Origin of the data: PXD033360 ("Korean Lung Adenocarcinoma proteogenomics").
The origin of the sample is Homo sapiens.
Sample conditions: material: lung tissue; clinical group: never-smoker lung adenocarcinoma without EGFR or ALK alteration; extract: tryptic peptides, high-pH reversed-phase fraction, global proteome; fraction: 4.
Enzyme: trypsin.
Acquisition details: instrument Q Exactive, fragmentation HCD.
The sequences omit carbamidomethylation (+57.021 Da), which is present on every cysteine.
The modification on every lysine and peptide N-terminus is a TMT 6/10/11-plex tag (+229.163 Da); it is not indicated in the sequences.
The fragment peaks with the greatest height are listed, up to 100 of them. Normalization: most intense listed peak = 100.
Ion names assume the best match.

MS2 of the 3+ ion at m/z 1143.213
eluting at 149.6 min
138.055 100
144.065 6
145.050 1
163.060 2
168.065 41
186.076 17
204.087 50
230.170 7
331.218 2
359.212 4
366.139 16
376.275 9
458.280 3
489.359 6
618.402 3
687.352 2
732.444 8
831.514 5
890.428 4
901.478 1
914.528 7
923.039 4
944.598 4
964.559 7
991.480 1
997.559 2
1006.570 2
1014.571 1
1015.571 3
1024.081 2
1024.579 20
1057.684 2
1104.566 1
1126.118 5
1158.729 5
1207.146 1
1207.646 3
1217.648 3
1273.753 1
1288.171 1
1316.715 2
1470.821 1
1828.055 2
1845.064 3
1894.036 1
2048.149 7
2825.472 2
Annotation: y(1) +K 376.275, y(2) +L 489.359, y(3) +E 618.402, y(4) +N 732.444, y(5) +V 831.514, y(6) +L 944.598, y(7) +L 1057.684, y(8) +T 1158.729, y(9) +D 1273.753, b(1) +E 359.212, b(2) +V 458.280, b(4) +ND 687.352, b(6) +TL 901.478, b(7) +L 1014.571, a(1) 331.218, HexNAc fragment 138.055, HexNAc fragment 144.065, HexNAc-2H2O 168.065, HexNAc-H2O 186.076, HexNAc 204.087, HexHexNAc 366.139, Y0(2+) 923.039, Y1(2+) 1024.579, Y2(2+) 1126.118, Y3(2+) 1207.146, Y4(2+) 1288.171, Y0 1845.064, Y1 2048.149, intact tag 230.170, b(7) isotope 1015.571, Y3(2+) isotope 1207.646
Best hit: EVN[Glycan:HexNAc3Hex6]DTLLVNELK selected as M+1 (90%)
PTMs: an N-glycan of composition HexNAc3Hex6 on N3 | Molecular formula: C136[13C]8H242N20[15N]2O71 | Backbone bonds with an ion: 11 of 11 | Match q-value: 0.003 | Source protein: Periostin (POSTN, Q15063) | Species: Homo sapiens